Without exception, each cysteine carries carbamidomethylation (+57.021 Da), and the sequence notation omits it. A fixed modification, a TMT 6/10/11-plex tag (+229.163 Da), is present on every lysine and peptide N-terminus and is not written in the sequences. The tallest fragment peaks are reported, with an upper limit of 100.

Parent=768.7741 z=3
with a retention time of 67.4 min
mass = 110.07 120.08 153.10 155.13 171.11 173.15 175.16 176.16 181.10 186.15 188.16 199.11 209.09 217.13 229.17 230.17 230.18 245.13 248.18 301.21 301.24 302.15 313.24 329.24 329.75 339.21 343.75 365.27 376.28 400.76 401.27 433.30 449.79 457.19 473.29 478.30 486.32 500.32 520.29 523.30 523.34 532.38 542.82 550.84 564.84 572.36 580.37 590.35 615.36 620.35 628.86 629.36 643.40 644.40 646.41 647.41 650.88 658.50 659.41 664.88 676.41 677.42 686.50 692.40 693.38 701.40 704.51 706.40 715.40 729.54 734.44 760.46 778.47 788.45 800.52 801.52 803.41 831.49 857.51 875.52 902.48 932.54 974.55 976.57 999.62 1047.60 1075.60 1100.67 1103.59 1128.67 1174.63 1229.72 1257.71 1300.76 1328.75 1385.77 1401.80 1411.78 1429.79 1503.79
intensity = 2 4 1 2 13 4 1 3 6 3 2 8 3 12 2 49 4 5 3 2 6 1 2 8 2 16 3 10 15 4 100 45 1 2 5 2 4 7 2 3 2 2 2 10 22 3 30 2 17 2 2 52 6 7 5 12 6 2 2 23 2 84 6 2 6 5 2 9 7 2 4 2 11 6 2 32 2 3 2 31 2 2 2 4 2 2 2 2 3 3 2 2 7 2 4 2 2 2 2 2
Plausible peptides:
* VKDPTEEATPTPFGK, confident, 99%
Modified residues: only the fixed ones | Matched intensity: 78% | Bond coverage: 14 of 14 | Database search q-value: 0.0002 | Protein: Rab3 GTPase-activating protein non-catalytic subunit (RAB3GAP2, Q9H2M9) | Residues: 1234-1248 | Neutral mass: 2303.300 Da | Order taken from the database: none
Identified fragments: 401.27 b3^2+; 677.42 y4; 629.36 b7^2+; 230.17 cleaved tag; 433.30 y2; 801.52 b3; 875.52 y6; 580.37 y3; 664.88 b8^2+; 564.84 b6^2+; 339.21 y4^2+; 376.28 y1; 171.11 int. PT-CO; 217.13 int. PF-CO; 778.47 y5; 706.40 b9-H2O^2+; 199.11 int. PT; 329.24 b1; 500.32 b5^2+; 715.40 b9^2+; 1257.71 b7; 301.24 a1; 181.10 int. PT-H2O; 686.50 b2; 473.29 int. KD; 245.13 int. PF; 1328.75 b8; 120.08 Imm-F; 976.57 y7; 1128.67 b6; 343.75 b2^2+; 857.51 y6-H2O; 1401.80 a9; 659.41 y4-H2O; 1100.67 a6; 1229.72 a7; 457.19 int. PTEE; 1411.78 b9-H2O; 658.50 a2; 760.46 y5-H2O; 1429.79 b9; 1503.79 y12; 1047.60 y8; 620.35 b7-H2O^2+; 999.62 b5; 1300.76 a8; 302.15 int. PFG; 449.79 b4^2+

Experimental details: Biological source: Homo sapiens. Conditions of this sample: run type: fraction series; material: cells; fraction: 5. Enzymatic digestion was performed using trypsin. Mass spectrometer Q Exactive HF, fragmentation HCD.